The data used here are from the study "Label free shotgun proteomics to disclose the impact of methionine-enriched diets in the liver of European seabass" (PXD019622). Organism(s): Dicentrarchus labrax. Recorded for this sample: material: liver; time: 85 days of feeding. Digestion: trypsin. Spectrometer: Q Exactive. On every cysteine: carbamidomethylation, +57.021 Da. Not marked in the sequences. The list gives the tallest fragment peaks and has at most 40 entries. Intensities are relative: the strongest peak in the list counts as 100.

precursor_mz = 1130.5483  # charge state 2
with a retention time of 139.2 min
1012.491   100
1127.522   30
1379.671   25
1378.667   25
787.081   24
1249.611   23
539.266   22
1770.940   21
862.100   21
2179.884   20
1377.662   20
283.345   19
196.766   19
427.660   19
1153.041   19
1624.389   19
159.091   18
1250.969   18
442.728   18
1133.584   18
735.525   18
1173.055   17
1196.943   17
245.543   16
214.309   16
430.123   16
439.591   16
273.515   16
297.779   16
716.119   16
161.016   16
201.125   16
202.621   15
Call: LSGDWNPLHIDPSFAAMGGFK
Assignment confidence: 90%
Also possible: none
Mass error: +1.7 ppm
Explained intensity: 39%
Cleavages seen: 5 of 20
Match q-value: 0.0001
From protein: Peroxisomal multifunctional enzyme type 2 (hsd17b4, A0A8C4I4R0)
Position in protein: 505-525
Species: Dicentrarchus labrax
Residues whose order the peaks leave open: L1-S2, G3-L8, H9-I10, P12-A16, M17-K21
Labelled peaks:
1012.491   100 y10
1127.522   30 y11
1379.671   25 y13 2nd isotope
1378.667   25 y13 isotope
787.081   24 ?
1249.611   23 ?
539.266   22 y5
1770.940   21 ?
862.100   21 ?
2179.884   20 ?
1377.662   20 y13
283.345   19 ?
196.766   19 ?
427.660   19 ?
1153.041   19 ?
1624.389   19 ?
159.091   18 Imm-W
1250.969   18 ?
442.728   18 ?
1133.584   18 b10
735.525   18 ?
1173.055   17 ?
1196.943   17 ?
245.543   16 ?
214.309   16 ?
430.123   16 ?
439.591   16 ?
273.515   16 ?
297.779   16 ?
716.119   16 ?
161.016   16 ?
201.125   16 b2
202.621   15 ?